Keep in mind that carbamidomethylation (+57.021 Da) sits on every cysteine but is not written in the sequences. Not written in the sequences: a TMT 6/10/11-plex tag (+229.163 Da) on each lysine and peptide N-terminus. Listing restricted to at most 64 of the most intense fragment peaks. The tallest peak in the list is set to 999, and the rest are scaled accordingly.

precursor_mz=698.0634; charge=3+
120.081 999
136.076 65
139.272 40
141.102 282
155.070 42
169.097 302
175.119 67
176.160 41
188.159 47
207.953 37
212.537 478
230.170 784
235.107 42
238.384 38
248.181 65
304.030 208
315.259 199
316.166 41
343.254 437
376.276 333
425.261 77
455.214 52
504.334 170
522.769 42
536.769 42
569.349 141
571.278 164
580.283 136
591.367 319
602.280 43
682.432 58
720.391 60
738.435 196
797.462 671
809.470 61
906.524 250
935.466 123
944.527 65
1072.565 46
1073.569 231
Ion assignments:
- 376.276: y1 +K
- 504.334: y2 +Q
- 591.367: y3 +S
- 738.435: y4 +F
- 809.470: y5 +A
- 906.524: y6 +P
- 343.254: b1 +I
- 569.349: b3 +PE
- 682.432: b4 +L
- 797.462: b5 +D
- 944.527: b6 +F
- 1073.569: b7 +E
- 315.259: a1
- 141.102: int PA-CO
- 169.097: int PA
- 235.107: int FS
- 316.166: int PAF
- 455.214: int PELD
- 602.280: int PELDF
- 120.081: imm. F
- 230.170: cleaved tag
Peptide candidates: {"IPELDFEIPAFSQK": 0.99}
Modified residues: only the fixed ones
Calculated mass: 2091.1658 Da
Precursor mass error: +1.2 ppm
Matched intensity: 76%
Bonds covered: 12 of 13
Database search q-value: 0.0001
Protein: Zinc finger protein ZPR1 (Zpr1, Q62384)
Species: Mus musculus
Order not fixed by the main ion series: P2-E3

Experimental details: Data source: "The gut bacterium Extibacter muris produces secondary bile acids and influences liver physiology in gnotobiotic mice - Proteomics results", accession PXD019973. This sample is of Mus musculus origin. Sample conditions: material: liver. Proteins were digested with trypsin. Mass spectrometer: Q Exactive HF.